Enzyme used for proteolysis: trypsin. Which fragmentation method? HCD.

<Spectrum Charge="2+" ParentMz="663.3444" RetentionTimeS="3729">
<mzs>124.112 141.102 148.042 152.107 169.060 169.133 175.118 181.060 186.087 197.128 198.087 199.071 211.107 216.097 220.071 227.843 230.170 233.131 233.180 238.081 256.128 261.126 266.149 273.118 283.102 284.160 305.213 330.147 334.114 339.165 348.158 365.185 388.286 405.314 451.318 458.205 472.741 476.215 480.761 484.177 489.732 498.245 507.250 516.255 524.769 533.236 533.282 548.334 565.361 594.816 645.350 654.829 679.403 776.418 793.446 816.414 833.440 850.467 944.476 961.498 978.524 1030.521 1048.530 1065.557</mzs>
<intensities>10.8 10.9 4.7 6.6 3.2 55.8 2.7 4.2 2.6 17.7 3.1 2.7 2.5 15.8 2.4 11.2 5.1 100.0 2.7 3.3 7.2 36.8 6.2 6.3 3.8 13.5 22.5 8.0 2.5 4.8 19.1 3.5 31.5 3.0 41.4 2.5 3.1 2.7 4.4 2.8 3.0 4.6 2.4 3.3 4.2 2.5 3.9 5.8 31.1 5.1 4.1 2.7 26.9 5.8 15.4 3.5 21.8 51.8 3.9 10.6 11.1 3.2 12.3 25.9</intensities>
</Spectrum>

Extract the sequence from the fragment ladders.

The precursor at m/z 663.3444, charge 2+, has a neutral mass of 1324.674 Da.

Here is the y series, read from the C-terminus and starting from water plus a proton (19.018):
y1 451.318: +432.300 = K(+304.21)
y2 565.361: +114.043 = N
y3 679.403: +114.042 = N
y4 793.446: +114.043 = N
y5 850.467: +57.021 = G
y6 978.524: +128.057 = Q
y7 1065.557: +87.033 = S
Intact peptide (MH+) less the final y ion: 260.12 = a gap (could be L/I + M(+15.99), or P + Y, in either order)

Beginning at a proton (1.007), read the b ions from the N-terminus:
b2 261.126: +260.119 = a gap (could be L/I + M(+15.99), or P + Y, in either order)
b3 348.158: +87.032 = S
b4 476.215: +128.057 = Q
b5 533.236: +57.021 = G

Partial sequence: [260.119]SQGNNNK[TMTpro].

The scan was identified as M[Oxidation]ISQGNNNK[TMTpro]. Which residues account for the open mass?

M[Oxidation]I weighs 260.119, for the gap of 260.119.
Peptide mass: 1324.673 Da (calculated).

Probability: 0.99
Ions assigned:
y1 451.32
y2 565.36
y3 679.40
y4 793.45
y5 850.47
y6 978.52
y7 1065.56
y7^2+ 533.28
b2 261.13
b3 348.16
b4 476.22
b5 533.24
y2-17 548.33
y4-17 776.42
y5-17 833.44
y6-17 961.50
y7-17 1048.53
y7-17^2+ 524.77
b2-64 197.13
b3-64 284.16
b3-18 330.15
b4-18 458.21
a2 233.13
precursor-17^2+ 654.83
internal QG 186.09
internal SQ-18 198.09
internal SQ 216.10
internal SQG 273.12
whole tag 305.21